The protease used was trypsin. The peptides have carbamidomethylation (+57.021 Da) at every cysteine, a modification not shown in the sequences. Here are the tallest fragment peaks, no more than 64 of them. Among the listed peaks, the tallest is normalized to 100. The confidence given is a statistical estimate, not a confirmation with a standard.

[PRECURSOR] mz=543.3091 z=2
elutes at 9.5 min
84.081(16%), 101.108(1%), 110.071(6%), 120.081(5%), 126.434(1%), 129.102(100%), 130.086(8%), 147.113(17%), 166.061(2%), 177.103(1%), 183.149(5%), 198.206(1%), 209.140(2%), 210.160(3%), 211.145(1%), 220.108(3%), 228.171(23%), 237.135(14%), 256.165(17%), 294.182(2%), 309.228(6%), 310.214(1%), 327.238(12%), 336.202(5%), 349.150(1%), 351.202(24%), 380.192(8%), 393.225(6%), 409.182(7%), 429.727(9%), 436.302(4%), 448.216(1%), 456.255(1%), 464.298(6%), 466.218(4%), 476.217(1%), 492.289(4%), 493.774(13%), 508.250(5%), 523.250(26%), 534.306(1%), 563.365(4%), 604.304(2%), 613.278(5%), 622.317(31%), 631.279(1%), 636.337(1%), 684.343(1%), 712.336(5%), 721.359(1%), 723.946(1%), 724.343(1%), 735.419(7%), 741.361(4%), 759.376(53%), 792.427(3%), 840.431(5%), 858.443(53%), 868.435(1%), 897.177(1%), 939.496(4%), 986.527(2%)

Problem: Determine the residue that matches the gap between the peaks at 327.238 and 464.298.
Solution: The match is histidine (H): gap 137.060, residue mass 137.059.

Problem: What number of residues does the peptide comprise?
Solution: The peptide is 10 residues long.

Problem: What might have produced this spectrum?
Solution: VKVHVGDGFK [high, 99%]

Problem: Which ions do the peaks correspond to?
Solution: 147.113 = y1; 294.182 = y2; 351.202 = y3; 523.250 = y5; 622.317 = y6; 759.376 = y7; 380.192 = y7 2+; 858.443 = y8; 429.727 = y8 2+; 493.774 = y9 2+; 228.171 = b2; 327.238 = b3; 464.298 = b4; 563.365 = b5; 735.419 = b7; 792.427 = b8; 939.496 = b9; 129.102 = y1-H2O; 130.086 = y1-NH3; 448.216 = y4-H2O; 604.304 = y6-H2O; 741.361 = y7-H2O; 840.431 = y8-H2O; 210.160 = b2-H2O; 211.145 = b2-NH3; 309.228 = b3-H2O; 310.214 = b3-NH3; 436.302 = a4; 534.306 = p-H2O 2+; 209.140 = int. VH-CO; 237.135 = int. VH; 336.202 = int. VHV; 393.225 = int. VHVG; 409.182 = int. HVGD; 84.081 = imm K-NH3; 101.108 = imm K; 110.071 = imm H; 120.081 = imm F

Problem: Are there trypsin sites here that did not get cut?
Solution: It contains 1, located after K2.